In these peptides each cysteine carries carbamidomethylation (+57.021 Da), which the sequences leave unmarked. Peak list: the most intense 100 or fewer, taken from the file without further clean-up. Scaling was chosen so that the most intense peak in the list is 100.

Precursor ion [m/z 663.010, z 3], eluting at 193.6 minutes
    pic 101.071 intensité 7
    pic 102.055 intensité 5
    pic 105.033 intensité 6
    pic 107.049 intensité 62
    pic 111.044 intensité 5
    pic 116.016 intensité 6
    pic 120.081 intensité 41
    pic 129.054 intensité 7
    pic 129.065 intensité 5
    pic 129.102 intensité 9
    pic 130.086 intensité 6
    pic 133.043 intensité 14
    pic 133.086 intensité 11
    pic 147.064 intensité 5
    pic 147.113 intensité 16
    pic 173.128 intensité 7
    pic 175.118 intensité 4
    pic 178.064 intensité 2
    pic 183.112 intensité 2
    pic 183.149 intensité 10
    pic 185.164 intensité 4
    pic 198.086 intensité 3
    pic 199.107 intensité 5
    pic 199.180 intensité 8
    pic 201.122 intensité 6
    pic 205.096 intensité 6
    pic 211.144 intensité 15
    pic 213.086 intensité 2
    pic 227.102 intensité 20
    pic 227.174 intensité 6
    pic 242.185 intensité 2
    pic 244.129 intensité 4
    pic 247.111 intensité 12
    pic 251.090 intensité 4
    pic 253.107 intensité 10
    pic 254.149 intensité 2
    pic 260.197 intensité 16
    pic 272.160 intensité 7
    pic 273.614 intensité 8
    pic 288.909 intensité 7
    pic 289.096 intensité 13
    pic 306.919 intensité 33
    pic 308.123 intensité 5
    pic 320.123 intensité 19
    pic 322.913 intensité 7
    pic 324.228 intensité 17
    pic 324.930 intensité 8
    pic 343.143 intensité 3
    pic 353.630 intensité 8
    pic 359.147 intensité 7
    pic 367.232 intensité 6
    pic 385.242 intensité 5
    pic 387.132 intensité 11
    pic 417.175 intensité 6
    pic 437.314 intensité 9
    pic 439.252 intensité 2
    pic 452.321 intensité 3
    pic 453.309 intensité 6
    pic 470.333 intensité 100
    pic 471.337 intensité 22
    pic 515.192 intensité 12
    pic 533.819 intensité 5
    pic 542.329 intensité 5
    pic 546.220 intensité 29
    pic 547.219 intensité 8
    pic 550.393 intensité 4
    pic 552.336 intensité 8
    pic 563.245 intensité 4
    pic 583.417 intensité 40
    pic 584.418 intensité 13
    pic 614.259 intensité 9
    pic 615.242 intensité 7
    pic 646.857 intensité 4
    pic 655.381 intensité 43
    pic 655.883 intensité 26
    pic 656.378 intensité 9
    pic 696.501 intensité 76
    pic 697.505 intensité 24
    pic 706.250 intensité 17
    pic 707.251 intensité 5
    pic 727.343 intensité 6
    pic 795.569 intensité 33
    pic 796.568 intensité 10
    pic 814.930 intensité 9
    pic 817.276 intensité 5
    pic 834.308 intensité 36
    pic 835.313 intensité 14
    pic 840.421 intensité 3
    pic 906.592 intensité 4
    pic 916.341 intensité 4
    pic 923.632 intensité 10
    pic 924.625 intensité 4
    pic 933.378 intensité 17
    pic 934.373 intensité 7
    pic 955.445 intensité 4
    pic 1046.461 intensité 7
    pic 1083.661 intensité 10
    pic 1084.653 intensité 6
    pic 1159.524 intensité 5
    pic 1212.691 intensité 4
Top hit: (+42.01)-CRFGDPECQVILPLLK (0.99)
PTMs: acetylation on the N-terminus | Monoisotopic mass: 1986.0067 Da | Neutral mass: 1986.008 Da | Order taken from the database: C1-R2, F3-G4, P13-L14
Assigned peaks: y4 at 470.333 | y6 at 696.501 | y11^2 at 655.381 | imm(F) at 120.081 | y5 at 583.417 | y7 at 795.569 | b4-NH3 at 546.220 | y11^2 M+1 at 655.883 | y6 M+1 at 697.505 | y4 M+1 at 471.337 | PE internal at 227.102 | FGD internal at 320.123 | ILP internal at 324.228 | y2 at 260.197 | y1 at 147.113 | LP internal at 211.144 | imm(C(cam)) at 133.043 | y5 M+1 at 584.418 | CQ internal at 289.096 | PECQ internal at 515.192 | PEC internal at 387.132 | y9 at 1083.661 | y8 at 923.632 | LP-CO internal at 183.149 | y7 M+1 at 796.568 | y14^2 at 814.930 | PECQV internal at 614.259 | y1-H2O at 129.102 | ILPL internal at 437.314 | IL-CO internal at 199.180 | b4-NH3^2 at 273.614 | b4-NH3 M+1 at 547.219 | imm(Q) at 101.071 | b2 at 359.147 | y1-NH3 at 130.086 | y4-NH3 at 453.309 | PECQVI internal at 727.343 | IL internal at 227.174 | FG internal at 205.096 | FGDP internal at 417.175 | PE-CO internal at 199.107 | y9-NH3^2 at 533.819 | y9^2 at 542.329 | imm(E) at 102.055 | y8-NH3 at 906.592 | y10 at 1212.691 | b4 at 563.245 | y11-NH3^2 at 646.857 | y4-H2O at 452.321 | y2-H2O at 242.185 | DP internal at 213.086

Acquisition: Species: Homo sapiens. Conditions of this sample: material: colorectal tissue, microdissected cells (FFPE); clinical group: adenoma. Ions fragmented via HCD.